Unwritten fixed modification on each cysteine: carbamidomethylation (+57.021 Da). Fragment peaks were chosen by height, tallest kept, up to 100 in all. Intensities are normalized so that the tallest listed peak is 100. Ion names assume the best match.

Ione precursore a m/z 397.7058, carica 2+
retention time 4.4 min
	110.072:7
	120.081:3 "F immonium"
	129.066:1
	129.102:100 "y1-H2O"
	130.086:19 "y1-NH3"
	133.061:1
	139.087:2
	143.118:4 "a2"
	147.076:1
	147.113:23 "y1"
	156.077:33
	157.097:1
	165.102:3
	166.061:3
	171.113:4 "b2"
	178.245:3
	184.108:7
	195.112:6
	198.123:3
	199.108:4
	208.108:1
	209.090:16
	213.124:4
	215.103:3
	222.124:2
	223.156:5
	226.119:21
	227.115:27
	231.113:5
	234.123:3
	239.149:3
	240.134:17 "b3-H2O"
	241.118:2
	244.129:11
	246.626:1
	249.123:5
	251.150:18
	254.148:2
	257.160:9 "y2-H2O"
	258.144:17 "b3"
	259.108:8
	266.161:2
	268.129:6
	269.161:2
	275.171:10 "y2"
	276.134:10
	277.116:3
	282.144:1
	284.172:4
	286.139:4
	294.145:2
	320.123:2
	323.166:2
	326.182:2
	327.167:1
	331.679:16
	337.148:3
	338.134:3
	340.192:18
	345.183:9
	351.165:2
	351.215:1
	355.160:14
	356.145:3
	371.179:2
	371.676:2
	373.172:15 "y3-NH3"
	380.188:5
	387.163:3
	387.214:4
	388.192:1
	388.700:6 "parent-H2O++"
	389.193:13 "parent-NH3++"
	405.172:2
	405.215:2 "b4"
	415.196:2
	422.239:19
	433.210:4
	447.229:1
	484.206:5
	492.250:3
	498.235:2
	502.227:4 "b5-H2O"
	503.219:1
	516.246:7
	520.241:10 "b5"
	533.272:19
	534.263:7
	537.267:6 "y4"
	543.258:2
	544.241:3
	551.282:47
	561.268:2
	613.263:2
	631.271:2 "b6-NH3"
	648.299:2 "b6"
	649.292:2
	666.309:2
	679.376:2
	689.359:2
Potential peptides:
- GISFDQK | fairly high, 90%
Modifications: none; Formula: C35H55N9O12; Calculated monoisotopic mass: 793.3970 Da; Cleavages seen: 5 of 6; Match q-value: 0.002; Measured neutral mass: 793.397 Da

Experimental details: The biological material was derived from Moorella thermoacetica ATCC 39073. Conditions of this sample: strain: ATCC 39073. Peptides were produced with trypsin as the protease. Measured on Orbitrap Fusion Lumos (HCD).